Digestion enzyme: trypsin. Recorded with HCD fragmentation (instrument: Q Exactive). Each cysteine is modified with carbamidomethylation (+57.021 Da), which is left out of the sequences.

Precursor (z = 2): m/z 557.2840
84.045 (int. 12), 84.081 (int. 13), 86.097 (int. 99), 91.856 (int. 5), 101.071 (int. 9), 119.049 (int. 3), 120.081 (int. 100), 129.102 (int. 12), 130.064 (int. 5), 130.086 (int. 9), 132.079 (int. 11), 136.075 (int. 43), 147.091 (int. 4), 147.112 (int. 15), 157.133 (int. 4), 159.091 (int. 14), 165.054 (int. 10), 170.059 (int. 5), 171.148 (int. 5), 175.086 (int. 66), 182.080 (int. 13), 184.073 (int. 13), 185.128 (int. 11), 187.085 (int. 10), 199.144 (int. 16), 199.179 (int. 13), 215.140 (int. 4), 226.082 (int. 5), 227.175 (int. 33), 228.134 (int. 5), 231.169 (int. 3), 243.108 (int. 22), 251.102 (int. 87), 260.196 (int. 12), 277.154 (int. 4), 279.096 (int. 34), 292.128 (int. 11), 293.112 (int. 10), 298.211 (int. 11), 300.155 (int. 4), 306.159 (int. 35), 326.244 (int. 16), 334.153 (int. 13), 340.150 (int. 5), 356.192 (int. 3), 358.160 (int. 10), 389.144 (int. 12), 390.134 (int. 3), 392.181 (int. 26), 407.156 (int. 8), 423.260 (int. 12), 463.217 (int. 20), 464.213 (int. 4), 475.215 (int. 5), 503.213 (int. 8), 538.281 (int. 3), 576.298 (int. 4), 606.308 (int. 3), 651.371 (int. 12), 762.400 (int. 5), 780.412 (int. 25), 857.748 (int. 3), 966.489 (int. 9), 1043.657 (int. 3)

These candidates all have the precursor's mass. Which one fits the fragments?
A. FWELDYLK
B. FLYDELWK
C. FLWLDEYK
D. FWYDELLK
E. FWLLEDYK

FWELDYLK, labeled A. Matches (b and y ions) = 8 for A, 2 for B, 2 for C, 5 for D and 4 for E.

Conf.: 99%
Assigned peaks: immonium E-H2O at 84.05 | immonium K-NH3 at 84.08 | immonium L/I at 86.10 | immonium F at 120.08 | y_1-H2O at 129.10 | y_1-NH3 at 130.09 | immonium Y at 136.08 | y_1 at 147.11 | immonium W at 159.09 | int DY-CO at 251.10 | y_2 at 260.20 | int YL at 277.15 | int DY at 279.10 | a_2 at 306.16 | b_2 at 334.15 | int ELD-H2O at 340.15 | int ELD at 358.16 | int LDY at 392.18 | y_3 at 423.26 | y_4 at 538.28 | y_5 at 651.37 | y_6-H2O at 762.40 | y_6 at 780.41 | y_7 at 966.49